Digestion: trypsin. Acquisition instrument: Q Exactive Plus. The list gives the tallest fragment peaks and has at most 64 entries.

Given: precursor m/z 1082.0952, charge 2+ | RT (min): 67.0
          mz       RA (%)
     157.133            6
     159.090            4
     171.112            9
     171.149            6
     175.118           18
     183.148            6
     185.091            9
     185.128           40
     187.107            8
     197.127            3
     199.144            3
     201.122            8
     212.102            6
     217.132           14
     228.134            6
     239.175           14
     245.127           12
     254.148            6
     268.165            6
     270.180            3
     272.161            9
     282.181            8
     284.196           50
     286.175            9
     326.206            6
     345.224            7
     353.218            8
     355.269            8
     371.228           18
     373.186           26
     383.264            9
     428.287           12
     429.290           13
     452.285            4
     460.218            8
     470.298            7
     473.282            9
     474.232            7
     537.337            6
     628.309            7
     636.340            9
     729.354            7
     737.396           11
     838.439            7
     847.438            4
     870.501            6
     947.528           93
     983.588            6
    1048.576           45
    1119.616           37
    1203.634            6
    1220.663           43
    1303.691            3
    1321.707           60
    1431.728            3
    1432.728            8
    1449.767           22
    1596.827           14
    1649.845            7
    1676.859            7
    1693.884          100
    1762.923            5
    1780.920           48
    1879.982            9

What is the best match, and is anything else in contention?
LAVVSPFQTTATPLTYQGLR [almost certain, 99%]

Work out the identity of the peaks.
y15 1693.88, y8 947.53, y12 1321.71, b3 284.20, y16 1780.92, y9 1048.58, y11 1220.66, b2 185.13, y10 1119.62, PFQ internal 373.19, y13 1449.77, y1 175.12, y14 1596.83, PF-CO internal 217.13, PF internal 245.13, y6 737.40, y17 1879.98, AV internal 171.11, y5 636.34, SP internal 185.09, y4 473.28, VVS internal 286.18, b4 383.26, a4 355.27, y13-NH3 1432.73, SPFQ internal 460.22, VS internal 187.11, PFQT internal 474.23, b5 470.30, y3 345.22, y15-H2O++ 838.44, y15-NH3 1676.86, a2 157.13, VV-CO internal 171.15, y11-NH3 1203.63, VVS-H2O internal 268.17, y16-H2O 1762.92, b5-H2O 452.29, AVV internal 270.18, y12-H2O 1303.69, VV internal 199.14

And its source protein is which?
AMP-dependent synthetase/ligase domain-containing protein (PTTT1_LOCUS19105, A0A8J9S5J4), residues 21 to 40.

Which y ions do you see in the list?
y1, y3, y4, y5, y6, y8, y9, y10, y11, y12, y13, y14, y15, y16 and y17.

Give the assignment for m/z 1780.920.
The annotation at m/z 1780.920 is y16, which stands for the last 16 residues (SPFQTTATPLTYQGLR), charge 1+.

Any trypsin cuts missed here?
Count: 0.